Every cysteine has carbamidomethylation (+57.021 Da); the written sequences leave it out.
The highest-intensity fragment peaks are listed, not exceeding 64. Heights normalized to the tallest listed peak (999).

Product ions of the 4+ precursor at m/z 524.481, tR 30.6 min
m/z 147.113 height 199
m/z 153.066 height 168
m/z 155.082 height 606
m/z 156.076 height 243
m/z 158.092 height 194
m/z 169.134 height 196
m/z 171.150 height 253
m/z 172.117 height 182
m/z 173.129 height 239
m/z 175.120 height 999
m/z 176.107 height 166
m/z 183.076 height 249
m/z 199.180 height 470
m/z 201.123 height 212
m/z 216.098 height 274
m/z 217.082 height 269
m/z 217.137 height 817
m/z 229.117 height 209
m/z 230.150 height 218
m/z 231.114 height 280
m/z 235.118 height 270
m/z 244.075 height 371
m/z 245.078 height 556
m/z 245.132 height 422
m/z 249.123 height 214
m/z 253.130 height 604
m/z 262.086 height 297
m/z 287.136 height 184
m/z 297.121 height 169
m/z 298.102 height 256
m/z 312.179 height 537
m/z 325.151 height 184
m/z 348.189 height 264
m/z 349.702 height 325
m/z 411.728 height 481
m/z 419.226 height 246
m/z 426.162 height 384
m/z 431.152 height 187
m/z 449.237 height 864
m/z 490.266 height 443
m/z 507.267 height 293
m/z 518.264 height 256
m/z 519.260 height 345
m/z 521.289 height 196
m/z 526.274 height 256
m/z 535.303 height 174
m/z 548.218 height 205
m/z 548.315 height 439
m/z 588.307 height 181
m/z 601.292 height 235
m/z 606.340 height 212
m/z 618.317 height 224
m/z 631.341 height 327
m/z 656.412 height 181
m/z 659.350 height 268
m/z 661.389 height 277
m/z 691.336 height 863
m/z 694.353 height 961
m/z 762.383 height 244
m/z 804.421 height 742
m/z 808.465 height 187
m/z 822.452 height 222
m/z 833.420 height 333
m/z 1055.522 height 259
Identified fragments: [(158.092, "y1-NH3"), (175.120, "y1"), (312.179, "y2"), (449.237, "y3"), (519.260, "y8-H2O++"), (548.315, "y4"), (661.389, "y5"), (808.465, "y6"), (1055.522, "y8")]
Assignment: QQDEFTCMSCFLVHHR
Conf.: strong
Formula: C88H131N27O27S3; Backbone bonds with an ion: 7 of 15; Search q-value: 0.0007; Stretches of unproven order: Q1-M8, S9-C10

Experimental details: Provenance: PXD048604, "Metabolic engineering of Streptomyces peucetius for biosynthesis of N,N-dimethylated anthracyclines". The sample was sourced from Streptomyces peucetius subsp. caesius. The digesting enzyme was trypsin. Spectra were acquired by HCD fragmentation; the instrument was Q Exactive HF.